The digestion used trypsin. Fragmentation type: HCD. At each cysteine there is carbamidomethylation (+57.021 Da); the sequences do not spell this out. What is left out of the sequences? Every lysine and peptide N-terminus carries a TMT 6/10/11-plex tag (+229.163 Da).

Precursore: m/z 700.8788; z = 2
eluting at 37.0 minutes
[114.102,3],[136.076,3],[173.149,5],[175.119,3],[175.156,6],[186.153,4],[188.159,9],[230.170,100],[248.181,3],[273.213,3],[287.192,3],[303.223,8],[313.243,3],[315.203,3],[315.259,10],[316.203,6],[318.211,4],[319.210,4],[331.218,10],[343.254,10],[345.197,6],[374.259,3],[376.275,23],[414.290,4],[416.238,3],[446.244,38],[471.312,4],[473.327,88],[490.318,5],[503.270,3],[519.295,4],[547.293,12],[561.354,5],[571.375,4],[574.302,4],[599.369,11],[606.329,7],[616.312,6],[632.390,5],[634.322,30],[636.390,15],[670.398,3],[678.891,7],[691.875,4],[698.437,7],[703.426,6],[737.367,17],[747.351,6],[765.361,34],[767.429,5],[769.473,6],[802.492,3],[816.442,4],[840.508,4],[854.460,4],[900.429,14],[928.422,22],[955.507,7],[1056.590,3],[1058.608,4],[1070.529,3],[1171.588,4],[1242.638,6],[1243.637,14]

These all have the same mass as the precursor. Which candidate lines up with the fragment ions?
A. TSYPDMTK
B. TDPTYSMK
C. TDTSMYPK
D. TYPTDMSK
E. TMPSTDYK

Chosen: C (TDTSMYPK). Totals of matched b and y ions: 3 for A, 5 for B, 13 for C, 3 for D and 3 for E.

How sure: 99%
Peaks accounted for: imm(Y) at 136.08 | cleaved tag at 230.17 | a1 at 303.22 | b1 at 331.22 | y1 at 376.28 | b2 at 446.24 | y2 at 473.33 | a3 at 519.30 | b3 at 547.29 | a4 at 606.33 | b4-H2O at 616.31 | b4 at 634.32 | y3 at 636.39 | precursor-H2O++ at 691.88 | a5 at 737.37 | b5-H2O at 747.35 | b5 at 765.36 | y4 at 767.43 | y5 at 854.46 | a6 at 900.43 | b6 at 928.42 | y6 at 955.51 | y7 at 1070.53
Probable second peptide in the scan: IAGQVAAANK, 2+, precursor 700.94. Ions: b2 at 414.29 | b3 at 471.31 | y2 at 490.32 | y3 at 561.35 | b4 at 599.37 | y4 at 632.39 | b5 at 698.44 | y5 at 703.43 | b6 at 769.47 | y6 at 802.49 | b7 at 840.51 | y9 at 1058.61